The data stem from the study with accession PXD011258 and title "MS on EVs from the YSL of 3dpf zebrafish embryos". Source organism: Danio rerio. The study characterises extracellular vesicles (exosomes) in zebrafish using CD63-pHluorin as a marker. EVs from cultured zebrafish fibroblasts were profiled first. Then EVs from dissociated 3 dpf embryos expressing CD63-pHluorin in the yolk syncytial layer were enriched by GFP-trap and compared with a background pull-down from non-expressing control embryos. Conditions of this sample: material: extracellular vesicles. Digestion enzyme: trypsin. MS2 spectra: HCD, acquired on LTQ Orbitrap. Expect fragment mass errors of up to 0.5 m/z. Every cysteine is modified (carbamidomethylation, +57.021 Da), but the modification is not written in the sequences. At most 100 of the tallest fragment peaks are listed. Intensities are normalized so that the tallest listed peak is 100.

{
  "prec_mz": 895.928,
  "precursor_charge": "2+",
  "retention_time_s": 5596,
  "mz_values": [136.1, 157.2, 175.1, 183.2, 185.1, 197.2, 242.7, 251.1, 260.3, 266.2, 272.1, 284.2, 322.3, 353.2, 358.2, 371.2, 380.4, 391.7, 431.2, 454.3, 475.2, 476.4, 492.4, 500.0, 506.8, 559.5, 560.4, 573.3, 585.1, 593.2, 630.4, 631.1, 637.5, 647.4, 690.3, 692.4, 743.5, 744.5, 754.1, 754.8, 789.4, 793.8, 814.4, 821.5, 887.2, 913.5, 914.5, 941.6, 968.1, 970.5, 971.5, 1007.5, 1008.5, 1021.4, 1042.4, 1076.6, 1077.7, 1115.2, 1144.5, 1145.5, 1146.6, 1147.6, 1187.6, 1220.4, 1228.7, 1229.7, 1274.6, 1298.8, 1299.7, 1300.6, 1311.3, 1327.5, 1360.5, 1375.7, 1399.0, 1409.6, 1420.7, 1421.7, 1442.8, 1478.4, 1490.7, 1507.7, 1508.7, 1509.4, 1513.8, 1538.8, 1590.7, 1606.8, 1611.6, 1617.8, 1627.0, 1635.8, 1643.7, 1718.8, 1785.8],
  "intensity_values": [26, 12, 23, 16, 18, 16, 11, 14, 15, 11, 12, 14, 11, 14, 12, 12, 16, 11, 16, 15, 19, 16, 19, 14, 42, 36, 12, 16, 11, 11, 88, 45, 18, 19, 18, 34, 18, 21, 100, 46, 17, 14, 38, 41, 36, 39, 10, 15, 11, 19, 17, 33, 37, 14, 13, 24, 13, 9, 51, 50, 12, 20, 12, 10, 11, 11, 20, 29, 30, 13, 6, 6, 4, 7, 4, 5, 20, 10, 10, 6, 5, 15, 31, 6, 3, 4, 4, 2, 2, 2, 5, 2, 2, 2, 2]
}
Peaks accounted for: y1 (175.1) | y2 (322.3) | y4 (492.4) | y6 (692.4) | y7 (821.5) | y8 (1007.5) | y9 (1144.5) | y10++ (637.5) | y11 (1420.7) | y12 (1507.7) | y12++ (754.1) | y13 (1606.8) | b2 (185.1) | b3 (284.2) | b4 (371.2) | b6 (647.4) | b8 (970.5) | b11 (1299.7) | y4-NH3 (475.2) | y12-NH3 (1490.7) | b3-H2O (266.2) | b4-H2O (353.2) | a2 or y1-H2O (157.2) | parent-H2O++ (887.2) | b11 isotope (1300.6) | y11 isotope (1421.7)
Call: SPVSFEHWEAEVAFR
Estimated confidence: 99%
Molecular formula: C83H115N21O24; Monoisotopic mass: 1789.8424 Da; Backbone bonds with an ion: 11 of 14; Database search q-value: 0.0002; Organism: Danio rerio; Precursor neutral mass: 1789.841 Da